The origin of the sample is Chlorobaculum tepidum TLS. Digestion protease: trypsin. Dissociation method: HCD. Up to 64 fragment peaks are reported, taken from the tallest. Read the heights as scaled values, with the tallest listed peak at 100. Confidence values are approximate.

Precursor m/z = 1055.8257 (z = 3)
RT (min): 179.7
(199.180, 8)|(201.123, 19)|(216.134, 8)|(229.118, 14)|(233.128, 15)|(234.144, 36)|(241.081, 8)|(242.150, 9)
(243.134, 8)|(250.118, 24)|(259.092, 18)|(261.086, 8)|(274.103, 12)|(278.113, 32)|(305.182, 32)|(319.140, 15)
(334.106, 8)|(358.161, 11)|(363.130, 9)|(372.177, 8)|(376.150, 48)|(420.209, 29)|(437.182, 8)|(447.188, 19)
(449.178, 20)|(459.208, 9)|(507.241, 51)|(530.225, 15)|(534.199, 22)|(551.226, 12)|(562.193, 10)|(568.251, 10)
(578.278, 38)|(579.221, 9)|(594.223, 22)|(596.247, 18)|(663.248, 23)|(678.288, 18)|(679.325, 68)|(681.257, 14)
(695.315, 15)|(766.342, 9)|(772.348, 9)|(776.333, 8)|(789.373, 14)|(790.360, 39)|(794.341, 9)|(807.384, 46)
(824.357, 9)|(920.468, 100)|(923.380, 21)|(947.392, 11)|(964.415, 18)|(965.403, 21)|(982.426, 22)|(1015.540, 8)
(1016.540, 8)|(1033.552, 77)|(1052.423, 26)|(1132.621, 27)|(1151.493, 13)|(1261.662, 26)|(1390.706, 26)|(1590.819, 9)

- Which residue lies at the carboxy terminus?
  Lysine, written K.

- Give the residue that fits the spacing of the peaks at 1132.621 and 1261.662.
  It works out to 129.041, which fits glutamate (E) (residue mass 129.043).

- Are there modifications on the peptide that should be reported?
  Yes. Present: oxidation on M14.

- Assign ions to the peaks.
  201.123: int(SL)
216.134: y2-H2O
229.118: int(VE)
234.144: y2
241.081: int(EE-H2O)
242.150: int(IQ)
243.134: int(LE)
250.118: a2
259.092: int(EE)
261.086: b2-NH3
274.103: int(ASD)
278.113: b2
305.182: y3
319.140: int(NGF)
334.106: int(DAM(+15.99))
358.161: int(EEV)
372.177: int(LEE)
376.150: int(PYD)
420.209: y4
447.188: int(PYDA)
449.178: b4
459.208: int(SLEE)
507.241: y5
568.251: a5
578.278: y6
579.221: b5-NH3
594.223: int(PYDAM(+15.99))
596.247: b5
678.288: b6-NH3
679.325: y7
681.257: int(PYDAM(+15.99)S)
695.315: b6
789.373: y8-H2O
790.360: y8-NH3
807.384: y8
824.357: b7
920.468: y9
964.415: b9-H2O
965.403: b9-NH3
982.426: b9
1015.540: y10-H2O
1016.540: y10-H2O+i
1033.552: y10
1132.621: y11
1261.662: y12
1390.706: y13
1590.819: y15

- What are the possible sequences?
  1) NYNGFVEGTPYDAM(+15.99)SLEEVIIQTASDASK: 99%

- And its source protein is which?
  Superoxide dismutase (sodB, Q8KD44), residues 38 to 66.

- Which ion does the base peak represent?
  Identity of m/z 920.468: y9 - the last 9 residues (IQTASDASK), charge 1+.

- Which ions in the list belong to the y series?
  y2, y3, y4, y5, y6, y7, y8, y9, y10, y11, y12, y13 and y15.